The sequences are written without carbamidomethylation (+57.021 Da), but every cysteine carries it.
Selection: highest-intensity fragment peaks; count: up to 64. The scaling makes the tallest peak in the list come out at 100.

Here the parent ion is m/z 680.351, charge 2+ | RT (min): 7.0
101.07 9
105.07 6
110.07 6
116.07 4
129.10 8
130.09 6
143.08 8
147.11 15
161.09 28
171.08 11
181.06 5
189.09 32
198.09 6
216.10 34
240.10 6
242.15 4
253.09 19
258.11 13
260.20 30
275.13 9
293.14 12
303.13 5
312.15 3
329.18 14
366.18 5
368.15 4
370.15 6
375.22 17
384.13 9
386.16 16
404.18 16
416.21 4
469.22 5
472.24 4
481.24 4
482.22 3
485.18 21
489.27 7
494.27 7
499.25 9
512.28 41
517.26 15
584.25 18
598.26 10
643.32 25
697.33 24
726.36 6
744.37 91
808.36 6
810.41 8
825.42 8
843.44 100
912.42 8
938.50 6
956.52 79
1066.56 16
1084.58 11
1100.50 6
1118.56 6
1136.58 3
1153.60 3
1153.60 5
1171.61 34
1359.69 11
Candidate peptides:
- TSSQLVTMHDLK: 99%
Mods: none | Formula: C57H98N16O20S | Matched intensity: 83% | Bond coverage: 10 of 11 | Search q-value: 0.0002 | Measured neutral mass: 1358.687 Da | Order taken from the database: T1-S2
Fragment annotation:
101.07 9 Imm-Q
105.07 6 n/a
110.07 6 Imm-H
116.07 4 n/a
129.10 8 y1-H2O
130.09 6 y1-NH3
143.08 8 n/a
147.11 15 y1
161.09 28 a2
171.08 11 b2-H2O
181.06 5 n/a
189.09 32 b2
198.09 6 internal SQ-H2O
216.10 34 internal SQ
240.10 6 n/a
242.15 4 internal QL
253.09 19 internal HD
258.11 13 b3-H2O
260.20 30 y2
275.13 9 n/a
293.14 12 n/a
303.13 5 internal SSQ
312.15 3 n/a
329.18 14 internal SQL
366.18 5 internal HDL
368.15 4 n/a
370.15 6 internal TMH
375.22 17 y3
384.13 9 internal MHD
386.16 16 b4-H2O
404.18 16 b4
416.21 4 internal SSQL
469.22 5 internal VTMH
472.24 4 n/a
481.24 4 n/a
482.22 3 n/a
485.18 21 internal TMHD
489.27 7 a5
494.27 7 y4-H2O
499.25 9 b5-H2O
512.28 41 y4
517.26 15 b5
584.25 18 n/a
598.26 10 n/a
643.32 25 y5
697.33 24 n/a
726.36 6 y6-H2O
744.37 91 y6
808.36 6 n/a
810.41 8 n/a
825.42 8 n/a
843.44 100 y7
912.42 8 n/a
938.50 6 n/a
956.52 79 y8
1066.56 16 y9-H2O
1084.58 11 y9
1100.50 6 b10
1118.56 6 n/a
1136.58 3 n/a
1153.60 3 n/a
1153.60 5 y10-H2O
1171.61 34 y10
1359.69 11 precursor

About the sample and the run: Enzyme: trypsin. The instrument was Orbitrap Fusion Lumos.